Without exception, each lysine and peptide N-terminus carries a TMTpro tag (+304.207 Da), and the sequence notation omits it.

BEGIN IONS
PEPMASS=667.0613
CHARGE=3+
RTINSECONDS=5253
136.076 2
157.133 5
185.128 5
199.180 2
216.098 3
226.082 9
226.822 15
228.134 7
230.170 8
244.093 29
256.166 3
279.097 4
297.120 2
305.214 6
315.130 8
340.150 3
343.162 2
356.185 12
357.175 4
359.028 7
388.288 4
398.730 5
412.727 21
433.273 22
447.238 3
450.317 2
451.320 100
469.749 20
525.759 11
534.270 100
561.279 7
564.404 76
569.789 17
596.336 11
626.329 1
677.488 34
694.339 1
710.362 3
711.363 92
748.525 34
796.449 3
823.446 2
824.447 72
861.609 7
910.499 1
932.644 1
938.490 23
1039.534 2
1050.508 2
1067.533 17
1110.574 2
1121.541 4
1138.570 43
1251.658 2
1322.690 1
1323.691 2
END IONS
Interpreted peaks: 451.32 [y1 +K]; 564.40 [y2 +L]; 677.49 [y3 +L]; 748.53 [y4 +A]; 861.61 [y5 +I]; 932.64 [y6 +A]; 433.27 [b1 +Q]; 596.34 [b2 +Y]; 711.36 [b3 +D]; 824.45 [b4 +I]; 938.49 [b5 +N]; 1067.53 [b6 +E]; 1138.57 [b7 +A]; 1251.66 [b8 +I]; 1322.69 [b9 +A]; 694.34 [b3-17]; 1050.51 [b6-17]; 1121.54 [b7-17]; 796.45 [a4]; 910.50 [a5]; 1039.53 [a6]; 1110.57 [a7]; 157.13 [AI-28 internal]; 185.13 [AI internal]; 216.10 [NE-28 internal]; 226.08 [NE-18 internal]; 228.13 [IN internal]; 244.09 [NE internal]; 256.17 [AIA internal]; 279.10 [YD internal]; 297.12 [NEA-18 internal]; 315.13 [NEA internal]; 343.16 [DIN internal]; 357.18 [INE internal]; 136.08 [Y immonium]; 305.21 [whole tag]; 1323.69 [b9 iso1]
Sequence: QYDINEAIALLK, 99%
Modifications: only the fixed ones | Chemical formula: C79[13C]14H153N17[15N]4O26 | Calculated mass: 1998.1647 Da | Backbone bonds with an ion: 11 of 11 | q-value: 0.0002 | Neutral mass: 1998.162 Da

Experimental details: Proteins were cut into peptides with trypsin. Source instrument: Orbitrap Fusion Lumos.